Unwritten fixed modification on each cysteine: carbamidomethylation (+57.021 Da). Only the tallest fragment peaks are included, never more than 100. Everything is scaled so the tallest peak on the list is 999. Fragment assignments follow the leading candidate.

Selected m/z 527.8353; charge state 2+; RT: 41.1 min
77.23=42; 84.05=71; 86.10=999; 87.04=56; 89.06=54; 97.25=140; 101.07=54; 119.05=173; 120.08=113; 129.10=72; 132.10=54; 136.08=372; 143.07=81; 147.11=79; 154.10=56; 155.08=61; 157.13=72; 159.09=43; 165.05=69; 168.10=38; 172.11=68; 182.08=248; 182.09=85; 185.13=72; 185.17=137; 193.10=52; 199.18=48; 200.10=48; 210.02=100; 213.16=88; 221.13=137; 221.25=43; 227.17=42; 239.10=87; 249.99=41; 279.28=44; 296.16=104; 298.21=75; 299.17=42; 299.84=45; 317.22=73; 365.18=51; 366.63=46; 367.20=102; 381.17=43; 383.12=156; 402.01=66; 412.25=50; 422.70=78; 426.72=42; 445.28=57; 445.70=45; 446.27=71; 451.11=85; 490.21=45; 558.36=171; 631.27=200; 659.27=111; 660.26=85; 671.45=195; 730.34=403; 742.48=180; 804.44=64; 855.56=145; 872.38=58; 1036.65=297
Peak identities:
* 147.11 = y1
* 317.22 = y3
* 445.28 = y4
* 558.36 = y5
* 671.45 = y6
* 742.48 = y7
* 855.56 = y8
* 200.10 = b2
* 129.10 = y1-H2O
* 182.09 = b2-H2O
* 296.16 = b3-NH3
* 367.20 = b4-NH3
* 101.07 = a1
* 172.11 = a2
* 298.21 = LAI internal
* 299.17 = LQG internal
* 84.05 = imm Q-NH3
* 86.10 = imm L/I
Top hit: QALAILQGLK
Certainty: near certain
Modifications: none
Mass error: +1.3 ppm
Neutral mass: 1053.656 Da

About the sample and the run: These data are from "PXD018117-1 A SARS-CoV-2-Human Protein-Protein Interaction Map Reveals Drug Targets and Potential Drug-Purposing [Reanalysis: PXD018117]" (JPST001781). The peptides come from proteins digested with trypsin. Data were collected on Q Exactive Plus.